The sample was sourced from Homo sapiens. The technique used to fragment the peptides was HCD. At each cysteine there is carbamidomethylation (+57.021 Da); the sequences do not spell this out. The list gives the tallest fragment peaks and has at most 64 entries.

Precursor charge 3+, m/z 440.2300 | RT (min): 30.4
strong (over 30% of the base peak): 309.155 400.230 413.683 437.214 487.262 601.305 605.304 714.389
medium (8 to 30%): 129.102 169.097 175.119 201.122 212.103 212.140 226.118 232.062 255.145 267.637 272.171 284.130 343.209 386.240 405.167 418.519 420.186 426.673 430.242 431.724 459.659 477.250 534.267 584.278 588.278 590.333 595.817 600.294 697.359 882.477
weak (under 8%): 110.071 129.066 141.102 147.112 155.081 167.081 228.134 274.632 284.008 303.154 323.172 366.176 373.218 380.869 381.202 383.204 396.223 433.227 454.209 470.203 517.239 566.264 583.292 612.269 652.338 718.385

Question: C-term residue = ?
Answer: Arginine, R.

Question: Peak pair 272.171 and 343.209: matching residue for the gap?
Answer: For a gap of 71.038, the match is alanine (A), with residue mass 71.037.

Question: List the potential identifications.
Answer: AGPPNPAINGSAPR
Certainty: high, 90%

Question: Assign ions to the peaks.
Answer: {"b2": 129.07, "PA-CO internal": 141.10, "GP internal": 155.08, "PA internal": 169.10, "y1": 175.12, "PN internal": 212.10, "b3": 226.12, "IN internal": 228.13, "y2-NH3": 255.15, "y2": 272.17, "PPN internal": 309.16, "b4": 323.17, "y3": 343.21, "GPPN internal": 366.18, "NPAI internal": 396.22, "b5-NH3": 420.19, "y4": 430.24, "y9-NH3²⁺": 433.23, "b5": 437.21, "y5": 487.26, "b6-NH3": 517.24, "b6": 534.27, "y6-H2O": 583.29, "y6-NH3": 584.28, "b7-NH3": 588.28, "PPNPAI internal": 590.33, "y12²⁺": 595.82, "y6": 601.31, "b7": 605.30, "y7-NH3": 697.36, "y7": 714.39, "b8": 718.39, "y9": 882.48}

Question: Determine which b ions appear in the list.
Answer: b2, b3, b4, b5, b6, b7 and b8.